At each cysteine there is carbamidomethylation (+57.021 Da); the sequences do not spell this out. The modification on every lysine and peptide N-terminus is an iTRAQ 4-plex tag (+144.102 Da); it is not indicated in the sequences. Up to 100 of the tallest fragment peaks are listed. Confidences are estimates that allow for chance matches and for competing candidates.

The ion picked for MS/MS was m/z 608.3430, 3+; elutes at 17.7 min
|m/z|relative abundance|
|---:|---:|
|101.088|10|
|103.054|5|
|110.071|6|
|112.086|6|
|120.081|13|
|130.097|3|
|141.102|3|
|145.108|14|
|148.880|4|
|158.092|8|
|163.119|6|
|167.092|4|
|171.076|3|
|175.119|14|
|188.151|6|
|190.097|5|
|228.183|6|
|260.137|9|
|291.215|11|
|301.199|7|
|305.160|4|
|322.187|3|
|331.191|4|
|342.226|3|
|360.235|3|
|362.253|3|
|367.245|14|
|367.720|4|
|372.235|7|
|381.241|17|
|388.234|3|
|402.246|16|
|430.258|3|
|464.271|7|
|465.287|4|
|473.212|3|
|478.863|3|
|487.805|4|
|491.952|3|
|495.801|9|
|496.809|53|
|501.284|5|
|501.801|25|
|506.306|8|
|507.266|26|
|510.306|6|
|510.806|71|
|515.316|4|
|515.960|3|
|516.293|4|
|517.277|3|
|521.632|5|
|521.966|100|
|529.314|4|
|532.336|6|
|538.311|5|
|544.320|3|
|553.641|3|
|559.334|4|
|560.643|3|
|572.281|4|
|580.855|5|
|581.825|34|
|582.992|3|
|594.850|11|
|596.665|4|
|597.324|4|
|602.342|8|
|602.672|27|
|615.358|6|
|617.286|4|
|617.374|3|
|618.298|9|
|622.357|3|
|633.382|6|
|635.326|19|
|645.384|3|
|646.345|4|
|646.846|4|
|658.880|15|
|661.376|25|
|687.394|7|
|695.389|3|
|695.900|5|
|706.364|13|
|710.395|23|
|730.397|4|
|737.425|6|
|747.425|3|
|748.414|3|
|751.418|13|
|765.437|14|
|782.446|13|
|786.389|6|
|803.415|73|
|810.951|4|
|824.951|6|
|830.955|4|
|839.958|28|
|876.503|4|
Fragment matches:
175.119 y1
322.187 y2
507.266 y4
635.326 y5
706.364 y6
803.415 y7
538.311 y8++
581.825 y9++
646.345 y10++
782.446 y11++
521.966 y11+++
260.137 b1
532.336 b2
661.376 b3
331.191 b3++
748.414 b4
510.806 b5++
559.334 b6++
594.850 b7++
658.880 b8++
687.394 b9++
751.418 b10++
824.951 b11++
158.092 y1-NH3
305.160 y2-NH3
618.298 y5-NH3
786.389 y7-NH3
730.397 b4-H2O
501.801 b5-H2O++
633.382 a3
602.342 precursor-H2O+++
602.672 precursor-NH3+++
342.226 int SK-H2O
360.235 int SK
402.246 int KE
112.086 immonium R-NH3
120.081 immonium F
145.108 tag ion
646.846 y10++ M+1
Best candidate: DKESKPAQGQFR (confidence 99%)
Mods: only the fixed ones
Molecular formula: C71[13C]9H131N22[15N]3O23
Calculated mass: 1822.0063 Da
Precursor mass error: +0.5 ppm
Matched intensity: 62%
Bond coverage: 11 of 11
From protein: Collagen alpha-1(XIV) chain (COL14A1, Q05707)
Residues: 105-116
Precursor neutral mass: 1822.007 Da

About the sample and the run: The sample was prepared from Homo sapiens. Experimental condition: material: brain vessel tissue; groups in itraq mix: control and three intracranial aneurysm subgroups (pooled). The digest was prepared with trypsin. Acquisition details: instrument LTQ Orbitrap, fragmentation HCD.